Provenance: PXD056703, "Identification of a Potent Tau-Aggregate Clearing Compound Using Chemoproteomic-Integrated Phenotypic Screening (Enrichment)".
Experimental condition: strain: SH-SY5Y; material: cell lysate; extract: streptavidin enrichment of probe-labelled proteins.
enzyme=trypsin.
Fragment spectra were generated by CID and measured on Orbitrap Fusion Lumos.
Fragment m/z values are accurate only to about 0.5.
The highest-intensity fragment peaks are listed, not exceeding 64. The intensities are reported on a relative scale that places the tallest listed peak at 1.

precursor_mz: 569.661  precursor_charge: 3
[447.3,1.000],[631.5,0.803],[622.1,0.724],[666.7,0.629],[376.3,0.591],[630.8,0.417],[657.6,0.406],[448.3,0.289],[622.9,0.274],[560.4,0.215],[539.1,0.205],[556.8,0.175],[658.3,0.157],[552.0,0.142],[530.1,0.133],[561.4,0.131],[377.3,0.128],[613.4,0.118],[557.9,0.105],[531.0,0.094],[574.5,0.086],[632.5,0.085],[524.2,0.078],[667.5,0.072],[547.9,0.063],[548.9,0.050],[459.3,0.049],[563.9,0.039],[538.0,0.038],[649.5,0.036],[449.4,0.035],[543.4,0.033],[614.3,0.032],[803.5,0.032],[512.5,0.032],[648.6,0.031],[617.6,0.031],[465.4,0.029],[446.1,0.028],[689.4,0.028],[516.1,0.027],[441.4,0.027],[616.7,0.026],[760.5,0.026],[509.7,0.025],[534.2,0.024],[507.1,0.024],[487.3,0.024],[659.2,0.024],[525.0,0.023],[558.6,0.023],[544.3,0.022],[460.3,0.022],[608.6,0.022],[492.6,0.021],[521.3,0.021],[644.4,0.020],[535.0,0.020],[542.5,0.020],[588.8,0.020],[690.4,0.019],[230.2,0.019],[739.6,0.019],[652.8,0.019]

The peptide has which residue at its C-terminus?
Lysine [K].

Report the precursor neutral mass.
Multiplying (m/z − 1.00728) by 3 gives a neutral mass of 1705.961 Da.

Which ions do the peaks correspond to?
y1 at 376.3; y2 at 447.3; y4 at 631.5; y5 at 760.5; b2 at 459.3; b4 at 689.4; b8 2+ at 539.1; b10 2+ at 630.8; b11 2+ at 666.7; y4-H2O at 613.4; y3 or b3 at 560.4; y9 2+ or b9 2+ at 574.5; y1 M+1 at 377.3; y2 M+1 at 448.3; y4-H2O M+1 at 614.3; y4 M+1 at 632.5

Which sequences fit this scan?
TK(+229.16)TENSGEALAK(+229.16), probability 99%

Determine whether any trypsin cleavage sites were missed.
Missed cleavage count: 1; located after K2.

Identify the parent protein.
Thymocyte nuclear protein 1 (THYN1, Q9P016), residues 23 to 34.

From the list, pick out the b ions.
b2, b4, b8, b10 and b11.